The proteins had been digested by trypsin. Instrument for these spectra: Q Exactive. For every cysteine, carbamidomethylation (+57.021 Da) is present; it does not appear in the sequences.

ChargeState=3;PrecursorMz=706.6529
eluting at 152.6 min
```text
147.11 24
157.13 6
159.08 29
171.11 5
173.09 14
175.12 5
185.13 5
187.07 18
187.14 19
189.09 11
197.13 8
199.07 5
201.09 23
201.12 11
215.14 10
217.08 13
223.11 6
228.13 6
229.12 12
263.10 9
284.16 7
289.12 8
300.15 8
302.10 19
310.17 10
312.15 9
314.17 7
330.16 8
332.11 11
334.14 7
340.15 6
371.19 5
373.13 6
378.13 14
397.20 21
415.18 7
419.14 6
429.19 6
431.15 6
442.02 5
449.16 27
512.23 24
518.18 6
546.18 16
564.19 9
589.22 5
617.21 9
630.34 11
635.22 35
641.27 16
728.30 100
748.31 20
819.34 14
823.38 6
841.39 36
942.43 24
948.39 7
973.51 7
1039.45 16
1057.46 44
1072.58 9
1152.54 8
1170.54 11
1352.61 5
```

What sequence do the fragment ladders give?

The neutral mass calculated from the precursor m/z 706.6529 and charge 3+ is 2116.937 Da.

From the C-terminus, the y series, with water plus one proton (19.018) as its origin:
y1 147.11: +128.09 = K
y2 310.17: +163.06 = Y
y3 397.20: +87.03 = S
y4 512.23: +115.03 = D
y5 641.27: +129.04 = E
y6 728.30: +87.03 = S
y7 841.39: +113.09 = L/I
y8 942.43: +101.04 = T
y9 1057.46: +115.03 = D
y10 1170.54: +113.08 = L/I
MH+ - last y ion: 947.40 = a gap (residues unknown)

b ions read from the N-terminal end; the starting point is a proton (1.007):
b(n) 187.07: +186.06 = tentatively W, or A + D, or E + G, order unknown
b(n) 334.14: +147.07 = F
b(n) 449.16: +115.02 = D
b(n) 564.19: +115.03 = D
b(n) 635.22: +71.03 = A
b(n) 748.31: +113.09 = L/I
b(n) 819.34: +71.03 = A
b(n) 948.39: +129.05 = E

These steps get as far as <gap 186.06>FDDALAELDTLSEDSYK, leaving the gaps open. L = Leu or Ile.

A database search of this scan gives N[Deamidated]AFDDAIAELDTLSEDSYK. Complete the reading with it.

186.06 Da is N[Deamidated]A, whose residues add up to 186.064.
The whole peptide comes to 2116.932 Da, against 2116.937 measured.

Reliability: confident, 99%
Peaks accounted for:
* 147.11 = y1
* 157.13 = internal AI-CO
* 159.08 = a2
* 173.09 = internal AE-CO
* 185.13 = internal AI
* 187.07 = b2
* 187.14 = internal TL-CO
* 189.09 = internal DT-CO
* 197.13 = internal TL-H2O
* 199.07 = internal DT-H2O
* 201.09 = internal AE
* 201.12 = internal LS
* 215.14 = internal TL
* 217.08 = internal DT
* 229.12 = internal LD
* 263.10 = internal FD
* 300.15 = internal DAI
* 302.10 = internal DDA
* 310.17 = y2
* 312.15 = internal LDT-H2O
* 314.17 = internal IAE
* 330.16 = internal LDT
* 332.11 = internal SED
* 334.14 = b3
* 371.19 = internal DAIA
* 378.13 = internal FDD
* 397.20 = y3
* 415.18 = internal DDAI
* 419.14 = internal SEDS
* 429.19 = internal AELD
* 431.15 = b4-H2O
* 449.16 = b4
* 512.23 = y4
* 546.18 = b5-H2O
* 564.19 = b5
* 617.21 = b6-H2O
* 635.22 = b6
* 641.27 = y5
* 728.30 = y6
* 748.31 = b7
* 819.34 = b8
* 823.38 = y7-H2O
* 841.39 = y7
* 942.43 = y8
* 948.39 = b9
* 1039.45 = y9-H2O
* 1057.46 = y9
* 1152.54 = y10-H2O
* 1170.54 = y10
* 1352.61 = y12-H2O